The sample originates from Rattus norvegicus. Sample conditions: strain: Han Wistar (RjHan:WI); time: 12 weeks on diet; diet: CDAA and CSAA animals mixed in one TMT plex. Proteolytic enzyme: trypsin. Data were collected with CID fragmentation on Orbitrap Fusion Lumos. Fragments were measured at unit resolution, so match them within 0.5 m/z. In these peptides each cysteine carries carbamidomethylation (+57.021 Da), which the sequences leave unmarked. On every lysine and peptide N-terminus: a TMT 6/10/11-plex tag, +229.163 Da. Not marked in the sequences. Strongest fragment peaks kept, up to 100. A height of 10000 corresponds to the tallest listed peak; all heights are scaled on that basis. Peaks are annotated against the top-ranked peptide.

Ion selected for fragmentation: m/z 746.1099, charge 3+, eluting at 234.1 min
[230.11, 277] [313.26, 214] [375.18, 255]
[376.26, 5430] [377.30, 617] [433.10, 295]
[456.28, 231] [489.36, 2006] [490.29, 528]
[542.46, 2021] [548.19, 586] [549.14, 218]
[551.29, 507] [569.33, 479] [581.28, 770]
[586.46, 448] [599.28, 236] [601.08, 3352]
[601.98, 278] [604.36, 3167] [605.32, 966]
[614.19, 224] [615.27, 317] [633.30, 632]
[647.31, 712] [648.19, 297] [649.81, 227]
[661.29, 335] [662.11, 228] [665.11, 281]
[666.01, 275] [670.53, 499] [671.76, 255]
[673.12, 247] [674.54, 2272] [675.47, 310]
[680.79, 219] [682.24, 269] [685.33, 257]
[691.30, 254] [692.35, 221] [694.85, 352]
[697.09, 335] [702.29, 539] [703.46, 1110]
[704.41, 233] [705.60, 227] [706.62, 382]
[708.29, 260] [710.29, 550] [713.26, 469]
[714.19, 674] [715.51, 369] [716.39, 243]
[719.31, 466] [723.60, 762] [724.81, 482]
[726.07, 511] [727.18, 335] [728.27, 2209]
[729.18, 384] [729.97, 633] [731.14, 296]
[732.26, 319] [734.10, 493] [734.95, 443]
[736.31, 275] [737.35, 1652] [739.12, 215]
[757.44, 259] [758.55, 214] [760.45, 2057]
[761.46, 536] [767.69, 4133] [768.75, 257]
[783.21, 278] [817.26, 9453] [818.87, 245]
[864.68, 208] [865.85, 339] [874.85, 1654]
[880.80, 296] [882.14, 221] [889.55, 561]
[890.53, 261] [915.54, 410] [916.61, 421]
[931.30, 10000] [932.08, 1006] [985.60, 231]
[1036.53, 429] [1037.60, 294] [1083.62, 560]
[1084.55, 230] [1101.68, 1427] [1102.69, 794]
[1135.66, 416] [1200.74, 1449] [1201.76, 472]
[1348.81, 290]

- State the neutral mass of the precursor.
  2235.308 Da, which is the difference m/z − 1.00728 multiplied by 3.

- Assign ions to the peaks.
  376.26: y1 +K; 489.36: y2 +I; 604.36: y3 +D; 703.46: y4 +V; 760.45: y5 +G; 889.55: y6 +E; 1036.53: y7 +F; 1135.66: y8 +V; 456.28: b2 +LI; 569.33: b3 +L; 670.53: b4 +T; 757.44: b5 +S; 915.54: b7 +SA; 1101.68: b9 +SV; 1200.74: b10 +V; 601.08: b10^2+; 674.54: b11^2+ +F; 767.69: b13^2+ +EG; 817.26: b14^2+ +V; 874.85: b15^2+ +D; 931.30: b16^2+ +I; 542.46: b9-18^2+; 377.30: y1 13C; 490.29: y2 13C; 605.32: y3 13C; 704.41: y4 13C; 761.46: y5 13C; 890.53: y6 13C; 1037.60: y7 13C; 1102.69: b9 13C; 1201.76: b10 13C

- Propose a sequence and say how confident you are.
  LILTSSASVVFEGVDIK
Posterior probability: 99%